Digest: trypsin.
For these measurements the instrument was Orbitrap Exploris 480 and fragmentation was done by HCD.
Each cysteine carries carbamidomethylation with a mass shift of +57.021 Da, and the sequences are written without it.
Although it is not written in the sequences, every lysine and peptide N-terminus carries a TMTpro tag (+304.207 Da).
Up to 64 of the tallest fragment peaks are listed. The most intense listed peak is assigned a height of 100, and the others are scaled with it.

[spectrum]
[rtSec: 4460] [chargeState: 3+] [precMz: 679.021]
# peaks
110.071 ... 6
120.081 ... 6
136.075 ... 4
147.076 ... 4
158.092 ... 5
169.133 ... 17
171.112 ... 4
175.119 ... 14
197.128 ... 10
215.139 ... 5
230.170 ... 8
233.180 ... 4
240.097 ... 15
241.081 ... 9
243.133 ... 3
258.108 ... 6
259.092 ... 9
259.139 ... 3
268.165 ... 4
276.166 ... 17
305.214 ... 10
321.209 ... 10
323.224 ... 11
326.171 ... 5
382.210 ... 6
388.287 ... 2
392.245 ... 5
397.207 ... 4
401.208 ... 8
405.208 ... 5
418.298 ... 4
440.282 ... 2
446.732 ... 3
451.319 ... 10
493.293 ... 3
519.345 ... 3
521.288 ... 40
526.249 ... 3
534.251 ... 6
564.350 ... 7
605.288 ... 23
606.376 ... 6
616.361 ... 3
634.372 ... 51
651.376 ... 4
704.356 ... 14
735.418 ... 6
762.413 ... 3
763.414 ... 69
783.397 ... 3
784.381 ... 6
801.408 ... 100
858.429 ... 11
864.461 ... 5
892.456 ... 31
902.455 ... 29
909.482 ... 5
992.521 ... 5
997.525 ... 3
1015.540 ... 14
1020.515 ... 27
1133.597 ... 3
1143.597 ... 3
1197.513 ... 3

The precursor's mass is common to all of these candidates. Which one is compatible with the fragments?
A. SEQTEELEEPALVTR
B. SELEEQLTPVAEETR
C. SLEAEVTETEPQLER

B. b and y ions matched: 4 for A, 18 for B and 3 for C.

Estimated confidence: 99%
Assignments: 158.092 [y(1)-NH3], 169.133 [internal PV-CO], 171.112 [internal VA], 175.119 [y(1)], 197.128 [internal PV], 215.139 [internal LT], 240.097 [internal EQ-H2O], 241.081 [internal EE-H2O], 243.133 [internal EL], 258.108 [internal EQ], 259.092 [internal EE], 259.139 [y(2)-NH3], 268.165 [internal PVA], 276.166 [y(2)], 305.214 [tag ion], 392.245 [b(1)], 397.207 [internal PVAE], 401.208 [y(7)++], 405.208 [y(3)], 493.293 [a(2)], 521.288 [b(2)], 526.249 [internal PVAEE], 534.251 [y(4)], 605.288 [y(5)], 606.376 [a(3)], 616.361 [b(3)-H2O], 634.372 [b(3)], 704.356 [y(6)], 735.418 [a(4)], 763.414 [b(4)], 783.397 [y(7)-H2O], 784.381 [y(7)-NH3], 801.408 [y(7)], 864.461 [a(5)], 892.456 [b(5)], 902.455 [y(8)], 992.521 [a(6)], 997.525 [y(9)-H2O], 1015.540 [y(9)], 1020.515 [b(6)], 1133.597 [b(7)], 1143.597 [y(10)]